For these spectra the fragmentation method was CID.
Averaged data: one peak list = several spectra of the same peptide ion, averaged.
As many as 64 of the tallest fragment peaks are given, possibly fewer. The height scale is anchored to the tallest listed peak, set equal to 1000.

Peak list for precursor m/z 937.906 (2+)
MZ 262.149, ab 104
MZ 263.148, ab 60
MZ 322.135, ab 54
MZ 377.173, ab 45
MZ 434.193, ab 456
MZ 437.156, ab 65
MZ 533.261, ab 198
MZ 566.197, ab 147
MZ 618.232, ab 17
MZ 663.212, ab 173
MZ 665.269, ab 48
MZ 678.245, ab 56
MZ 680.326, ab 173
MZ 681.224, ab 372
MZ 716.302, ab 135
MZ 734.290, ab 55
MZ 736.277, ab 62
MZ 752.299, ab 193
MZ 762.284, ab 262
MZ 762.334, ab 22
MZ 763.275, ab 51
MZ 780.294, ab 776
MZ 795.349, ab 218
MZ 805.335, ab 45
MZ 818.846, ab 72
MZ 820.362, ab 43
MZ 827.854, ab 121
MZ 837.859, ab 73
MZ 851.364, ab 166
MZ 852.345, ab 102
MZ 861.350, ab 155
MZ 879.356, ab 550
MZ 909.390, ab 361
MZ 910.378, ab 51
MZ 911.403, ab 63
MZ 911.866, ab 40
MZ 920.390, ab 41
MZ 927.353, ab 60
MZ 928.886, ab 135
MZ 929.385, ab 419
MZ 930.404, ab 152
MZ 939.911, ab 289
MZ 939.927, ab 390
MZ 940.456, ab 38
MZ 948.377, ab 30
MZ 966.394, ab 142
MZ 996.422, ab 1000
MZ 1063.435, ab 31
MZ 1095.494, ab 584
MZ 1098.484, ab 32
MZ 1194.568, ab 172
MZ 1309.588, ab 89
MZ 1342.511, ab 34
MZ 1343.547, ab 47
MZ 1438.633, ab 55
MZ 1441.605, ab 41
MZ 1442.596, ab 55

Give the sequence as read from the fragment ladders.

The 2+ precursor ion, m/z 937.906, has neutral mass 1873.797 Da.

y series | from C-terminus | start H2O + H+ (19.018):
y2 262.149: +243.131 = a gap consistent with D + K, or R + S
y3 377.173: +115.024 = D
y4 434.193: +57.020 = G
y5 533.261: +99.068 = V
y6 680.326: +147.065 = F
y7 795.349: +115.023 = D
y8 909.390: +114.041 = N
y9 996.422: +87.032 = S
y10 1095.494: +99.072 = V
y11 1194.568: +99.074 = V
y12 1309.588: +115.020 = D
y13 1438.633: +129.045 = E
Final y -> MH+: 436.17 = residues left unassigned

b ladder, starting at 1.007 for a proton, read from the N-terminus:
b? 322.135: +321.128 = residues left unassigned
b? 437.156: +115.021 = D
b? 566.197: +129.041 = E
b? 681.224: +115.027 = D
b? 780.294: +99.070 = V
b? 879.356: +99.062 = V
b? 966.394: +87.038 = S
b? 1441.605: +475.211 = residues left unassigned

Reading, N- to C-terminus: (321.128 Da)DEDVVSNDFVGD(243.131 Da) (unresolved stretches are given as masses).

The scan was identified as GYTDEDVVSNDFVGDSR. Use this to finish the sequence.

321.128 Da is GYT, whose residues add up to 321.132.
243.131 Da is SR, whose residues add up to 243.133.
Whole peptide: calculated 1873.797 Da, measured 1873.797.

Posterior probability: 0.99
Fragment ions: 996.422 [y9]; 780.294 [b7]; 1095.494 [y10]; 879.356 [b8]; 434.193 [y4]; 929.385 [precursor-17^2+]; 681.224 [b6]; 909.390 [y8]; 762.284 [b7-18]; 795.349 [y7]; 533.261 [y5]; 752.299 [a7]; 680.326 [y6]; 663.212 [b6-18]; 1194.568 [y11]; 851.364 [a8]; 861.350 [b8-18]; 566.197 [b5]; 966.394 [b9]; 928.886 [precursor-18^2+]; 827.854 [y15^2+]; 262.149 [y2]; 1309.588 [y12]; 818.846 [y15-18^2+]; 437.156 [b4]; 1438.633 [y13]; 1442.596 [b13 M+1]; 322.135 [b3]; 910.378 [y8 M+1]; 763.275 [b7-18 M+1]; 377.173 [y3]; 1441.605 [b13]; 1342.511 [b12]; 948.377 [b9-18]